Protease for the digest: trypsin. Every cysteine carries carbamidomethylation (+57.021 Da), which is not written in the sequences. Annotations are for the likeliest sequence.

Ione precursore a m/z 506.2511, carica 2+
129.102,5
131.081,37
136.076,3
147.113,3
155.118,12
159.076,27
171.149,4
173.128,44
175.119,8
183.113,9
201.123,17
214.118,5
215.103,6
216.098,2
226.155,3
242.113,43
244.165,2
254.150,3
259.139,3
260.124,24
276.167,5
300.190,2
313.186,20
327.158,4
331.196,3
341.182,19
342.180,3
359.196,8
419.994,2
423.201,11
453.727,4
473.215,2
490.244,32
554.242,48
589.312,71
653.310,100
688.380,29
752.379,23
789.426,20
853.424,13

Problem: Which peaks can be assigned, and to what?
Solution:
y_1 +R: 175.119
y_2 +T: 276.167
y_3 +M(ox): 423.201
y_4 +M: 554.242
y_5 +V: 653.310
y_5++: 327.158
y_6 +V: 752.379
y_7 +T: 853.424
b_2 +SA: 159.076
b_3 +T: 260.124
b_4 +V: 359.196
y_2-NH3: 259.139
y_4-CH4SO: 490.244
y_5-CH4SO: 589.312
y_6-CH4SO: 688.380
y_7-CH4SO: 789.426
y_8-H2O++: 453.727
b_3-H2O: 242.113
b_4-H2O: 341.182
a_2: 131.081
a_4: 331.196
internal TV-CO: 173.128
internal TV-H2O: 183.113
internal TV: 201.123
internal TVV: 300.190

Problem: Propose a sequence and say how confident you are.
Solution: SATVVMM(ox)TR - high

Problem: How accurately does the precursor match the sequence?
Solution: From the calculated m/z, 506.2517, an error of -1.2 ppm follows.